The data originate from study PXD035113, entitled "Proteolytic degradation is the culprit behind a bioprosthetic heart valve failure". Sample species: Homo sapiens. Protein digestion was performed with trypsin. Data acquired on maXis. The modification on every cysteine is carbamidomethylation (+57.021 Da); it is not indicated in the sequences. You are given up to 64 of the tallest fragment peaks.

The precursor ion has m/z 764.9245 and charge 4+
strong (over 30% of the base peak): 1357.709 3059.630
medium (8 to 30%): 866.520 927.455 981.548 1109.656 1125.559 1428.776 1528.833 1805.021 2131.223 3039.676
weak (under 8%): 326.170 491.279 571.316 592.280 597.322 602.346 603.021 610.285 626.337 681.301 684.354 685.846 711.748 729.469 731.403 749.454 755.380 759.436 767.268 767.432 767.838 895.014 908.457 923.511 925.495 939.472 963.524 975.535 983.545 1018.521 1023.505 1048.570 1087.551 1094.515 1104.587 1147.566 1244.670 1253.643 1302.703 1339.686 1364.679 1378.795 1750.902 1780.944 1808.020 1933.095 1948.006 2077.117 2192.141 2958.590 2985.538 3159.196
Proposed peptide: VSDIRPGSDPTKPDATLVVKNHQLIVTR [90%]
Modified residues: none; Theoretical neutral mass: 3055.6778 Da; Precursor mass error: -2.9 ppm; Cleavages seen: 9 of 27; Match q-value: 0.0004; Source protein: Inter-alpha-trypsin inhibitor heavy chain H3 (ITIH3, Q06033); Species: Homo sapiens
Peak labels:
729.47  y6
866.52  y7
571.32  b5
927.46  b9
1125.56  b11
1253.64  b12
1750.90  b17
925.50  b18^2+
2077.12  b20
963.52  y8-NH3